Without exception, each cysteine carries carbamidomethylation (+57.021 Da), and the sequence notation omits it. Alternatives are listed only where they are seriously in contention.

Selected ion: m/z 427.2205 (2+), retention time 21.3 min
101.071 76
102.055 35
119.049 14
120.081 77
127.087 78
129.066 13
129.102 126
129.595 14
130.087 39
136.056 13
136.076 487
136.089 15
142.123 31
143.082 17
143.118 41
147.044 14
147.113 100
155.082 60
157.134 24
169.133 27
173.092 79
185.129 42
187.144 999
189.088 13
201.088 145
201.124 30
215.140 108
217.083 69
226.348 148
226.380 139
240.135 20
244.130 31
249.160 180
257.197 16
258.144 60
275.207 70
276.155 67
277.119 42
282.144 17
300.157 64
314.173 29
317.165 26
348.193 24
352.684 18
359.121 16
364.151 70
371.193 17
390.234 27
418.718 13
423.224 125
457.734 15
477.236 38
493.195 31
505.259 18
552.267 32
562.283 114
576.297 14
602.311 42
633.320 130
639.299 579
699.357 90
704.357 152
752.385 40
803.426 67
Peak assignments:
y1+ +K: 147.11
y2+ +E: 276.16
y3+ +F: 423.22
y4+ +E: 552.27
y5+ +S: 639.30
y6+ +I: 752.39
b2+ +TI: 215.14
y1-H2O+: 129.10
y1-NH3+: 130.09
y2-H2O+: 258.14
a2+: 187.14
internal-SE-CO: 189.09
internal-IS: 201.12
internal-SE: 217.08
internal-EF: 277.12
internal-SEF: 364.15
internal-SEFE: 493.20
imm. E: 102.06
imm. F: 120.08
Candidate sequences:
#1 TISEFEK, 99%
Calculated monoisotopic mass: 852.4229 Da; Mass error: +4.2 ppm; Intensity explained: 49%; Cleavages seen: 6 of 6; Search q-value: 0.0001; From protein: Unconventional myosin-Vc (MYO5C, Q9NQX4); Location: 1070-1076; Taxon: Homo sapiens; Neutral mass: 852.426 Da
Probably co-isolated: YLAEVAAGDDKK/3 at m/z 427.22, with y2+ 275.21, b3+ 348.19, y3+ 390.23, b4+ 477.24, y4+ 505.26, y5+ 562.28, y6+ 633.32, y7+ 704.36, y8+ 803.43

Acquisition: The sample was obtained from Homo sapiens. Sample details: strain: MCF7; material: cells; extract: pan-14-3-3 immunoprecipitation. The protein sample was treated with trypsin for digestion. These are HCD spectra acquired on Orbitrap Exploris 480.